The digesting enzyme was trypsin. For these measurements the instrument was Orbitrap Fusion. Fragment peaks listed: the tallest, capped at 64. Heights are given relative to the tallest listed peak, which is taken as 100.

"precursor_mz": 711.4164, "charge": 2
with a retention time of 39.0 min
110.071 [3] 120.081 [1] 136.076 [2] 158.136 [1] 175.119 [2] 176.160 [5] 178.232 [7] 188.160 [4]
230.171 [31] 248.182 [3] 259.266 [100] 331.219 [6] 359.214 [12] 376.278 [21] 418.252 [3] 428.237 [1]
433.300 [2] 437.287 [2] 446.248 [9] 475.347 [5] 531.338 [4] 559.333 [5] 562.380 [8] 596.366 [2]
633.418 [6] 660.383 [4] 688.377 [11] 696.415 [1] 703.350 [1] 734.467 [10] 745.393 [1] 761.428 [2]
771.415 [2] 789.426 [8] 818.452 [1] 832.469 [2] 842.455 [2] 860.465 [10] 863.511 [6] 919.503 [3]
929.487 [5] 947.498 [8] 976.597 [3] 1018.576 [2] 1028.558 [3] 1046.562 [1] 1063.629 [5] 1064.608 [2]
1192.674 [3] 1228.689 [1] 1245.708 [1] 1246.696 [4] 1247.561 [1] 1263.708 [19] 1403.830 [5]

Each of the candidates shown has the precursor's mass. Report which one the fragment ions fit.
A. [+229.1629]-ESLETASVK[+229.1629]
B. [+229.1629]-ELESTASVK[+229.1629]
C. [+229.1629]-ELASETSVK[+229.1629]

The answer is A, [+229.1629]-ESLETASVK[+229.1629]. Per candidate, the matched b and y ions number 16 for A, 12 for B and 8 for C.

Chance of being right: 99%
Interpreted peaks: 230.17 (cleaved tag), 331.22 (a1), 359.21 (b1), 376.28 (y1), 418.25 (a2), 428.24 (b2-18), 446.25 (b2), 475.35 (y2), 531.34 (a3), 559.33 (b3), 562.38 (y3), 633.42 (y4), 660.38 (a4), 688.38 (b4), 734.47 (y5), 761.43 (a5), 771.42 (b5-18), 789.43 (b5), 832.47 (a6), 842.46 (b6-18), 860.47 (b6), 863.51 (y6), 919.50 (a7), 929.49 (b7-18), 947.50 (b7), 976.60 (y7), 1018.58 (a8), 1028.56 (b8-18), 1046.56 (b8), 1063.63 (y8)